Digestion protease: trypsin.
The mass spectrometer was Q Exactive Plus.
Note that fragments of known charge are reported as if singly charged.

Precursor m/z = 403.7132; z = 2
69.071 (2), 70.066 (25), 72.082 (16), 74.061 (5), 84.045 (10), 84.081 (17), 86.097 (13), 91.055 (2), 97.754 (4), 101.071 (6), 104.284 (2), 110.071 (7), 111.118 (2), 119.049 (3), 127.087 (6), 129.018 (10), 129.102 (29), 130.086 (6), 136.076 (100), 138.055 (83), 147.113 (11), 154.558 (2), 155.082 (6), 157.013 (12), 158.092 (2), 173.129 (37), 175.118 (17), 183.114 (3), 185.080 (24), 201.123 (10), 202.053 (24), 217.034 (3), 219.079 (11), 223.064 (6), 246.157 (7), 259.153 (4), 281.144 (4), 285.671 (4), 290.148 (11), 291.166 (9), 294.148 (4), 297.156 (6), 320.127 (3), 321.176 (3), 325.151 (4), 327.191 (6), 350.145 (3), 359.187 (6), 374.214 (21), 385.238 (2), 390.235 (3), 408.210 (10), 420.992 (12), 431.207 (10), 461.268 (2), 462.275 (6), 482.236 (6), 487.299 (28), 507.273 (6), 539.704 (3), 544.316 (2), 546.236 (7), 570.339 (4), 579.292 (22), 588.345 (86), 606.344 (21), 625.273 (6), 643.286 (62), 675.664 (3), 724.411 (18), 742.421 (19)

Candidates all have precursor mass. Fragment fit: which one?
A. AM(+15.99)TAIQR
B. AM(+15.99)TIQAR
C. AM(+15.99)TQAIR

Answer: B (AM(+15.99)TIQAR). Ion matches (b and y): 5 for A, 7 for B and 5 for C.

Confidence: very high
Annotation: 588.345 = y5 | 487.299 = y4 | 374.214 = y3 | 175.118 = y1 | 86.097 = Imm-L/I | 219.079 = b2 | 84.045 = Imm-Q-NH3 | 246.157 = y2 | 155.082 = b2-CH4SO | 359.187 = y6-H2O++ | 101.071 = Imm-Q | 74.061 = Imm-T | 570.339 = y5-H2O | 285.671 = y5-H2O++ | 320.127 = b3 | 158.092 = y1-NH3